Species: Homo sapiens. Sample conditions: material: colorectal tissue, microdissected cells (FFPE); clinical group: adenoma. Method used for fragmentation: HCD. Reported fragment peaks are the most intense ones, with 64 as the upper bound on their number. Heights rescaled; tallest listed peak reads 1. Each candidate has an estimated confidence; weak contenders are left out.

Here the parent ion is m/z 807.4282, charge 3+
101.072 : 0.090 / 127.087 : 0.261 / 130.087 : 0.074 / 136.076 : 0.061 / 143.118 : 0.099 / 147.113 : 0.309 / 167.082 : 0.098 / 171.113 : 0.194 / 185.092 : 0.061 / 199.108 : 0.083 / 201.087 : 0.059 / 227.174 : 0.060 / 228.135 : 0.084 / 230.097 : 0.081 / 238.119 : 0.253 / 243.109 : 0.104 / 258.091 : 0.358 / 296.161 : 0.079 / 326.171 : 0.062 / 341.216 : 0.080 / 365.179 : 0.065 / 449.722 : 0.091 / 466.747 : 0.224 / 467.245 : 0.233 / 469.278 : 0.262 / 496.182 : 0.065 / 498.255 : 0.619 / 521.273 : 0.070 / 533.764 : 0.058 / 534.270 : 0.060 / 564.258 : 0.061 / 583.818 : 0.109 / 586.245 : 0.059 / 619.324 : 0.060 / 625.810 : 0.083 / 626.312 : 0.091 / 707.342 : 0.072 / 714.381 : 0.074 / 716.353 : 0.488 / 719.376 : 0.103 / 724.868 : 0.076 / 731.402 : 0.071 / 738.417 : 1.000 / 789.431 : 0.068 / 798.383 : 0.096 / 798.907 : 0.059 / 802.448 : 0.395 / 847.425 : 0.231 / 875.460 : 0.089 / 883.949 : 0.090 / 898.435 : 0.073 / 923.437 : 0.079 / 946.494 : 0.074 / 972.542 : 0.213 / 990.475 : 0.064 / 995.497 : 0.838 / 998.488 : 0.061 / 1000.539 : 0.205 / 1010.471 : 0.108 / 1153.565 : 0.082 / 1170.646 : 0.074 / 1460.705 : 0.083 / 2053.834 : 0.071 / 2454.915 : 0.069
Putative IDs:
* AVPPTPQPLAPTPSAPC(+57.02)PATPAGPK | fairly high, 90%
Mass error: +2.4 ppm
Matched intensity: 58%
Cleavages seen: 10 of 24
Source protein: Dihydrolipoyllysine-residue acetyltransferase component of pyruvate dehydrogenase complex, mitochondrial (DLAT, P10515)
Residues: 328-352
Matched peaks: 101.072 immonium Q; 130.087 y1-17; 143.118 a2; 147.113 y1; 167.082 internal PS-18; 171.113 b2; 185.092 internal PS; 199.108 internal PT; 230.097 internal PC(+57.02)-28; 258.091 internal PC(+57.02); 296.161 internal PPT; 449.722 y9^2+; 469.278 y5; 498.255 y10^2+; 521.273 internal PPTPQ; 533.764 y11^2+; 534.270 y11^2+ iso1; 625.810 y13^2+; 626.312 y13^2+ iso1; 716.353 y15-17^2+; 724.868 y15^2+; 738.417 y8; 898.435 y9; 972.542 b10; 995.497 y10; 1153.565 y12; 1170.646 b12